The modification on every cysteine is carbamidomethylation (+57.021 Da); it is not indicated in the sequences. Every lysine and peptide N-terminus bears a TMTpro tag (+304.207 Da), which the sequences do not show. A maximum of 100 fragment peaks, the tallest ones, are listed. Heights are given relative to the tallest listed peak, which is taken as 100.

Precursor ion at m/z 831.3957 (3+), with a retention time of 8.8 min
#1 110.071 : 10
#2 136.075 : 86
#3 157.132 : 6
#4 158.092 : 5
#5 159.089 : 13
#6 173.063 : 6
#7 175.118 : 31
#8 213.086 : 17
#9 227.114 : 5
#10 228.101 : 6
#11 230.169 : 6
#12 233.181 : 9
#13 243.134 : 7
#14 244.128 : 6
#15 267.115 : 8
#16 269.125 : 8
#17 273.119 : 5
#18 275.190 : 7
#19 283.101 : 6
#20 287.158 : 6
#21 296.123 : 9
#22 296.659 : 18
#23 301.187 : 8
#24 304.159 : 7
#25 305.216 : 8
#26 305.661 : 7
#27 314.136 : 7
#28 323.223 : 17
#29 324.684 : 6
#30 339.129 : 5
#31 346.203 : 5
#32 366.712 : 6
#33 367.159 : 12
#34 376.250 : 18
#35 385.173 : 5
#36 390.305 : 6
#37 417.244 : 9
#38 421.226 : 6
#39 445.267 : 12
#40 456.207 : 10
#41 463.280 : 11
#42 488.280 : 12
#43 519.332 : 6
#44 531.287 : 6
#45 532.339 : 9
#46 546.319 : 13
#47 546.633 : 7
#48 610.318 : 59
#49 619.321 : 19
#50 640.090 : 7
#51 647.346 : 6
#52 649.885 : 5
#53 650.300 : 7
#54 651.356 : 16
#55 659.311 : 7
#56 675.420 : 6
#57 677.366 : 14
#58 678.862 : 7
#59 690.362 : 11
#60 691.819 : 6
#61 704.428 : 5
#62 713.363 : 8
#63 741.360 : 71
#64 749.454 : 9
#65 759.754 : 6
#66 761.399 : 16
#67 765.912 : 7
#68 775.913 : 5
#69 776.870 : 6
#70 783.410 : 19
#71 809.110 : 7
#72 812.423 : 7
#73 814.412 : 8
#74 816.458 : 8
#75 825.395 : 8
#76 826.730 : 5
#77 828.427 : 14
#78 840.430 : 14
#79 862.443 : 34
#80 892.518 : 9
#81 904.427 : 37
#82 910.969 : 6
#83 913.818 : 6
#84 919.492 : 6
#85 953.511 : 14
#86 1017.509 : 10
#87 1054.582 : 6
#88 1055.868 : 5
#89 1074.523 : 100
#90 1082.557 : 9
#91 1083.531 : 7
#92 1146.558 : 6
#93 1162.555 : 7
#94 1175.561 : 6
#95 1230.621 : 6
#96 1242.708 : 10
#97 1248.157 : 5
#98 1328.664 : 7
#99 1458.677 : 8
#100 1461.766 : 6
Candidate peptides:
1) ASM[+15.9949]MYLENGTPDTAAMALER, 99%
Modified residues: oxidation on M3 | Theoretical neutral mass: 2491.1718 Da | Precursor mass error: -2.6 ppm | Share of listed intensity explained: 57% | Cleavages seen: 17 of 19 | Taxon: Homo sapiens | Measured neutral mass: 2491.165 Da
Assigned peaks:
- 136.075: imm Y
- 158.092: y1-17
- 175.118: y1
- 213.086: int PD
- 243.134: int LE
- 244.128: int TAA
- 273.119: int NGT
- 296.123: int TPD-18
- 304.159: y2
- 305.216: cleaved tag
- 314.136: int TPD
- 376.250: b1
- 385.173: int PDTA
- 417.244: y3
- 445.267: b2-18
- 456.207: int PDTAA
- 463.280: b2
- 488.280: y4
- 546.319: b3-64
- 610.318: b3
- 619.321: y5
- 690.362: y6
- 713.363: a4
- 741.360: b4
- 761.399: y7
- 825.395: parent-18^3
- 862.443: y8
- 904.427: b5
- 953.511: b6-64
- 1017.509: b6
- 1074.523: y10
- 1146.558: b7
- 1175.561: y11
- 1458.677: y14-17

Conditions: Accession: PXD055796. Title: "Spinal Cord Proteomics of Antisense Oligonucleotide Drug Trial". The specimen is from Homo sapiens. Proteins were subjected to digestion with trypsin. Tandem mass spectra were obtained on Orbitrap Astral by means of HCD fragmentation.